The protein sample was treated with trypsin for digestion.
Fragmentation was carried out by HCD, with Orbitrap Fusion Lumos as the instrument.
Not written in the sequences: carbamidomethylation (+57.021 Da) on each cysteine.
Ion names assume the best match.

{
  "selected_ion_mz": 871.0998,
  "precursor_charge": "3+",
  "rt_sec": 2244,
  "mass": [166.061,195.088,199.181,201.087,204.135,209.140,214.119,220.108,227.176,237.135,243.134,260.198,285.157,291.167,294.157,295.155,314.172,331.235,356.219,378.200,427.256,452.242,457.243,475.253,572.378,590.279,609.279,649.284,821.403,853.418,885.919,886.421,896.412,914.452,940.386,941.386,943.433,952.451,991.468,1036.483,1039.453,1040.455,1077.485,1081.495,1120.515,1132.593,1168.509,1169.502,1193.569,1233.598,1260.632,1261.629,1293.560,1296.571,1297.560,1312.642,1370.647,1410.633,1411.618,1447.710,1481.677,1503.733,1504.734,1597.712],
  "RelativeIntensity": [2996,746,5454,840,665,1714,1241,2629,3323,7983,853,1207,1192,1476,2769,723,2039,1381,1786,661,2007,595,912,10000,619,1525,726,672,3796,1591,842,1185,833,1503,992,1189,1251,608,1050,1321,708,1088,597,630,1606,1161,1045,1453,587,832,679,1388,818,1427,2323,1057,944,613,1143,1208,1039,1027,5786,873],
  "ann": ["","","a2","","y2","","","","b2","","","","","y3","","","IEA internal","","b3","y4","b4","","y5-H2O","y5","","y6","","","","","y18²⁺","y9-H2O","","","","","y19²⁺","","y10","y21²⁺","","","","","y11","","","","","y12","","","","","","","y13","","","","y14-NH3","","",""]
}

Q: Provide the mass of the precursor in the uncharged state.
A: The expression (m/z − 1.00728) × 3 evaluates to 2610.278 Da.

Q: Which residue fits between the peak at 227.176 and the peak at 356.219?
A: Here the gap is 129.043, a match for glutamate (E) with its residue mass of 129.043.

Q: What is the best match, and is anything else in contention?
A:
- IIEALSVDGASGQHIESSNIDPSSGK (firm, 99%)
Likely also present: VHGWETDDVEQIAIK [z=2] - b2 237.14, y2 260.20, b3 294.16, y3 331.24, y5 572.38, b5 609.28, b8 940.39, b9 1039.45, y11 1260.63, y13 1503.73